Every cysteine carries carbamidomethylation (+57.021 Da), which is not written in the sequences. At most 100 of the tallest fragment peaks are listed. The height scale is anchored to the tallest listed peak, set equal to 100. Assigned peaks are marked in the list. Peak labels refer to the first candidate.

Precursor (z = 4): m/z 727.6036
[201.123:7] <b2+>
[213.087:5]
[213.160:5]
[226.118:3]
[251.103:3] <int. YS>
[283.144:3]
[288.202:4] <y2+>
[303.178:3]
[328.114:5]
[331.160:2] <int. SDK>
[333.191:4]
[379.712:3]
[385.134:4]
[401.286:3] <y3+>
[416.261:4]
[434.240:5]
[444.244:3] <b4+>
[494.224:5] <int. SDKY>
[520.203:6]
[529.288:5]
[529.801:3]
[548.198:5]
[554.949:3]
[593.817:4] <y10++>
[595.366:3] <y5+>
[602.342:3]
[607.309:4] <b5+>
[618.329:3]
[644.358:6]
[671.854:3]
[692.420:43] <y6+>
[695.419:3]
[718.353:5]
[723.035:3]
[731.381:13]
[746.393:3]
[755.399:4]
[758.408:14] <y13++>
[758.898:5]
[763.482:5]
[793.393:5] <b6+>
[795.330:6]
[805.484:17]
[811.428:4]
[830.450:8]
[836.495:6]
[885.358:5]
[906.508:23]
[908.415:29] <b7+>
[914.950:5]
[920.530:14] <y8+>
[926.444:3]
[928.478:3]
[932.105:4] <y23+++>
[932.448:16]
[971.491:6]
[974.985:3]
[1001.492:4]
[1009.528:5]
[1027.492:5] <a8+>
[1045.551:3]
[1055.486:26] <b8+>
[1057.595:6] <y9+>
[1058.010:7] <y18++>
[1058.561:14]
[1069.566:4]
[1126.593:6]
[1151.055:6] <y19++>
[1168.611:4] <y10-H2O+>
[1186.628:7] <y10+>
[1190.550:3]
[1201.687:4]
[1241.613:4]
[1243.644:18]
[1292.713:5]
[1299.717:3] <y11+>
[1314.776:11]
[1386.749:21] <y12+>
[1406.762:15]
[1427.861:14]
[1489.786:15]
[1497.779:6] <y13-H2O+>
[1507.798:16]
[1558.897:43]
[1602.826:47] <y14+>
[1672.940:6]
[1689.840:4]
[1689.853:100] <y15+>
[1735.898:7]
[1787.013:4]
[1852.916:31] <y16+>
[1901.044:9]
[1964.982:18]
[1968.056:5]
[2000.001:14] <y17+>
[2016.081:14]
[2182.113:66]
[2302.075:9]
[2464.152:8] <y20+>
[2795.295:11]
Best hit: ISDKYWDFYSSESLEHDLPGHLLR
Assignment confidence: very high, 99%
Modified residues: none
Chemical formula: C133H191N33O41
Mass error: -0.8 ppm
Cleavages seen: 19 of 23
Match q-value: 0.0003
Precursor neutral mass: 2906.385 Da

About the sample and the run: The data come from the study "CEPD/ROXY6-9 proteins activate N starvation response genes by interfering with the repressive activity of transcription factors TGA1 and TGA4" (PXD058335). Sample from Arabidopsis thaliana. Sample details: strain: Col-0; material: root; treatment: biotin 150 µM, 1 h; extract: streptavidin pull-down of biotinylated proteins. Enzyme used for proteolysis: trypsin. MS/MS acquired on Q Exactive HF. Processing: isotope clusters collapsed and converted to charge 1; other peaks left as measured.